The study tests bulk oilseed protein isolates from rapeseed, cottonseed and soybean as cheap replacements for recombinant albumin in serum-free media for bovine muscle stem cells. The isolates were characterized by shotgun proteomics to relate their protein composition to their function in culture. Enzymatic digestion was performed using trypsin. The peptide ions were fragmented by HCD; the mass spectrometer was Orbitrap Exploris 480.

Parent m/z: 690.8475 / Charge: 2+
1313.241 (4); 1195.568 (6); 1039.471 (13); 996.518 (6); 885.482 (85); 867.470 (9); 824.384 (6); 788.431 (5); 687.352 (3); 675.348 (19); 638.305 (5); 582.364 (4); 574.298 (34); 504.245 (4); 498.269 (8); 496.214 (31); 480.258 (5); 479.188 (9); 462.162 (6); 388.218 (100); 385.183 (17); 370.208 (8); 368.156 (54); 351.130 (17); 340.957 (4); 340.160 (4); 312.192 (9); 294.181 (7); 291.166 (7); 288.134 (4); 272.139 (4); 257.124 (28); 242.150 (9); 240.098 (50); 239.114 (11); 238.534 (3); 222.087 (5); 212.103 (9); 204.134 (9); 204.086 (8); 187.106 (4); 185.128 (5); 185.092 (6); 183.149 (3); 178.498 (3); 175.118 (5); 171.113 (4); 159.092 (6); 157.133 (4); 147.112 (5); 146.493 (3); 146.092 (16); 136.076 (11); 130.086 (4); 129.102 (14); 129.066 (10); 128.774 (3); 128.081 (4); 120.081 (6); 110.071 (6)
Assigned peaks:
  129.102 y1-H2O+
  130.086 y1-NH3+
  147.112 y1+
  159.092 immonium W
  185.092 PS internal
  187.106 y2-NH3+
  204.134 y2+
  212.103 a2+
  222.087 b2-H2O+
  240.098 b2+
  257.124 QQ internal
  288.134 TW internal
  291.166 y3+
  294.181 PLT-H2O internal
  312.192 PLT internal
  340.160 a3+
  351.130 b3-NH3+
  368.156 b3+
  370.208 y4-H2O+
  385.183 QQQ internal
  388.218 y4+
  479.188 b4-NH3+
  496.214 b4+
  498.269 y9-H2O++
  574.298 y5+
  675.348 y6+
  788.431 y7+
  867.470 y8-H2O+
  885.482 y8+
  996.518 y9-NH3+
Interpretation: (pyro)-QQQQPLTWPSGK (99%)
Error: -2.1 ppm
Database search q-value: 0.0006
Protein: 11S globulin (BnaC08g43570D, A0A078FAN5)
Residues: 197-208
Organism: Brassica napus
Order not fixed by the main ion series: Q1-Q2